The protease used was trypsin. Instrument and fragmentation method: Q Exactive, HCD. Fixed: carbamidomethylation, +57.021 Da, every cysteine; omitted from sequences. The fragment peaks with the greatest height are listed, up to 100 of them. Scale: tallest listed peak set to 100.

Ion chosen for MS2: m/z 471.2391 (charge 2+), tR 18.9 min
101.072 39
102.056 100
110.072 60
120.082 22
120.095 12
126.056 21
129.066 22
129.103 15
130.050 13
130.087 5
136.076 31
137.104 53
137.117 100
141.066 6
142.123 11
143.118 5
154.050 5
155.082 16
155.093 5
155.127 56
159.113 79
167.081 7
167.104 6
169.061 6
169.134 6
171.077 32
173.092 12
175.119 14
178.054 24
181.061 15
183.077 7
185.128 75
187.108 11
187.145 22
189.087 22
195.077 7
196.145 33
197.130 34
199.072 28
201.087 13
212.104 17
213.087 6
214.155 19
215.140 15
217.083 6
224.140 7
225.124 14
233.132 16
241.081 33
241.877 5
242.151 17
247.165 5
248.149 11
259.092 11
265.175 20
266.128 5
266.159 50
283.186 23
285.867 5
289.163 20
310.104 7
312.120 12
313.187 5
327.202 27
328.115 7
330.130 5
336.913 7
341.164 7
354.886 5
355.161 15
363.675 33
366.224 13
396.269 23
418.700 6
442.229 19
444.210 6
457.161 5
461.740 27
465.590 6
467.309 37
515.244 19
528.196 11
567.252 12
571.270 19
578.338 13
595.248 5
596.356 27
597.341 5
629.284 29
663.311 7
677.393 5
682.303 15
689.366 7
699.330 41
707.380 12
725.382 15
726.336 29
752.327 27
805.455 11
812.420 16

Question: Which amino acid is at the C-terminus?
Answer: Residue: lysine (K).

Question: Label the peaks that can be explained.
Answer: 155.127 y1+; 283.186 y2+; 396.269 y3+; 467.309 y4+; 596.356 y5+; 725.382 y6+; 812.420 y7+; 217.083 b2+; 137.117 y1-H2O+; 265.175 y2-H2O+; 266.159 y2-NH3+; 578.338 y5-H2O+; 707.380 y6-H2O+; 199.072 b2-H2O+; 328.115 b3-H2O+; 457.161 b4-H2O+; 528.196 b5-H2O+; 102.056 a1+; 189.087 a2+; 312.120 internal-EEA-H2O; 313.187 internal-ALQ; 330.130 internal-EEA; 442.229 internal-EALQ; 101.072 imm(Q)

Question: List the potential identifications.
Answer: {"ESEEALQK(+8.01)": "99%"}

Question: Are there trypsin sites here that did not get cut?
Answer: It has none.

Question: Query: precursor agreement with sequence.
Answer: Theoretical m/z = 471.2369, thus error = +4.6 ppm.

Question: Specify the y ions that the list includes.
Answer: y1, y2, y3, y4, y5, y6 and y7.

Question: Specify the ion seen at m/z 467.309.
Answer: At m/z 467.309: y4+, corresponding to the last 4 residues (ALQK), charge 1+.